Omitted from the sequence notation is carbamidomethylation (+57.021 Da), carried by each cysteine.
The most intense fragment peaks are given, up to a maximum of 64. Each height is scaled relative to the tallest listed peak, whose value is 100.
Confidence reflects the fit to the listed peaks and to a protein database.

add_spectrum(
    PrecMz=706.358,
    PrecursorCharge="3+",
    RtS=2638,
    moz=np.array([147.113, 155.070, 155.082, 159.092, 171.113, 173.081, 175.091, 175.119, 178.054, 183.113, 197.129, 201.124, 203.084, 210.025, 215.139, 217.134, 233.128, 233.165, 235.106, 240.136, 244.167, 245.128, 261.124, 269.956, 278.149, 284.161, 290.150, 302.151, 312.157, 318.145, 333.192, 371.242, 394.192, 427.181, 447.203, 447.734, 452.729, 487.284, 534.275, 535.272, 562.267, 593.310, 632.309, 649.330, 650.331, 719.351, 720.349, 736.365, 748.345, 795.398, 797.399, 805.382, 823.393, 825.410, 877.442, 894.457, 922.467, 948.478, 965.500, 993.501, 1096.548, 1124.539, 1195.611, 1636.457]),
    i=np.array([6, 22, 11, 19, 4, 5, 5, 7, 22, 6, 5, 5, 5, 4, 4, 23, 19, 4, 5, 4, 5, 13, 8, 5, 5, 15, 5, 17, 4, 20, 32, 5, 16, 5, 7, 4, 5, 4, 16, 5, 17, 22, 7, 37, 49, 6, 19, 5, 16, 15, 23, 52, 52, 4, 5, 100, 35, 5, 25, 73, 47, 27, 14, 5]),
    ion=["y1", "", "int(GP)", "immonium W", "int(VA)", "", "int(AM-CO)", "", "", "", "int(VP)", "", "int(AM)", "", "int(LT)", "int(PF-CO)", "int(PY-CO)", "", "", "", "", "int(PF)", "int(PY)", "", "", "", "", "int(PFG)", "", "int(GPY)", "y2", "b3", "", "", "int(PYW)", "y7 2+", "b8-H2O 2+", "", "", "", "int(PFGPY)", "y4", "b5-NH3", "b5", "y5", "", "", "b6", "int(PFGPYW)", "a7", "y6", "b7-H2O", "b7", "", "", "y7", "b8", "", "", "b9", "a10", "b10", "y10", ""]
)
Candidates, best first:
1) RLTYDSSVAMVPFGPYWK (0.99)
Mods: none
Elemental formula: C100H145N23O26S
Calculated monoisotopic mass: 2116.0452 Da
Explained intensity: 77%
Cleavages seen: 13 of 17
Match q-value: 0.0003
Residues the ladder does not order: R1-T3, Y4-D5, P15-Y16

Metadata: The sample derives from Glycine max. The sample: strain: Williams 82; material: stem; genotype: GmIFS2-YFP transgenic; treatment: Sclerotinia sclerotiorum infection; extract: anti-GFP co-immunoprecipitation. Protease: trypsin. The mass spectrometer used for acquisition was Q Exactive.